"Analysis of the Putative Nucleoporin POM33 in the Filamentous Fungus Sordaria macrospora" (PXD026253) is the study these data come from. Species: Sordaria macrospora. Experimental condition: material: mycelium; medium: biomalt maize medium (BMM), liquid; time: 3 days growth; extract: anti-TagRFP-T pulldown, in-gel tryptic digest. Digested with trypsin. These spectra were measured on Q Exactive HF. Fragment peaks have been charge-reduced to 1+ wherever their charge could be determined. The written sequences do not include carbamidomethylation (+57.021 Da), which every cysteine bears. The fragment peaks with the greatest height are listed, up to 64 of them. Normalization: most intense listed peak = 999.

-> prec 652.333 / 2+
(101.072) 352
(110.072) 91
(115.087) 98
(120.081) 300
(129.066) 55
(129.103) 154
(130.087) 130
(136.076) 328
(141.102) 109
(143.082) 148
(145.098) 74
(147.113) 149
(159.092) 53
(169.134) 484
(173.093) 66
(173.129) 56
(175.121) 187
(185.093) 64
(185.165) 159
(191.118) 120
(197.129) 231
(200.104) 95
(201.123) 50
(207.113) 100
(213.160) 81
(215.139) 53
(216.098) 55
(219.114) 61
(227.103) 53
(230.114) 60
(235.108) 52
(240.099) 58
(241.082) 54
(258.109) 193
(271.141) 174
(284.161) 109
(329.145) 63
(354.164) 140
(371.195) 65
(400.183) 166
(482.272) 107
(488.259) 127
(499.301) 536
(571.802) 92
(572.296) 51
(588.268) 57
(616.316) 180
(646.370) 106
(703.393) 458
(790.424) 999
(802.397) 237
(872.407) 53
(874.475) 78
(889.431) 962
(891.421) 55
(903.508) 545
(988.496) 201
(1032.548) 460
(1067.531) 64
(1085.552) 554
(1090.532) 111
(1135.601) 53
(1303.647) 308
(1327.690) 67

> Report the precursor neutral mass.
1302.651 Da, the result of (m/z minus 1.00728) times 2.

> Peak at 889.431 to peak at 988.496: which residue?
The difference is 99.065, which corresponds to valine (V), residue mass 99.068.

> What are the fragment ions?
175.121 y1, 488.259 y4, 616.316 y5, 802.397 y6, 889.431 y7, 988.496 y8, 1085.552 y9, 219.114 b2, 872.407 y7-NH3, 1067.531 y9-H2O, 191.118 a2, 284.161 int PVS, 101.072 imm. Q, 120.081 imm. F, 159.092 imm. W

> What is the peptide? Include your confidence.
{"FAPVSWQQNAR": "99%"}

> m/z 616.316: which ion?
m/z 616.316 is labelled y5, which refers to the last 5 residues (QQNAR), charge 1+.

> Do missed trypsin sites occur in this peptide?
It has none.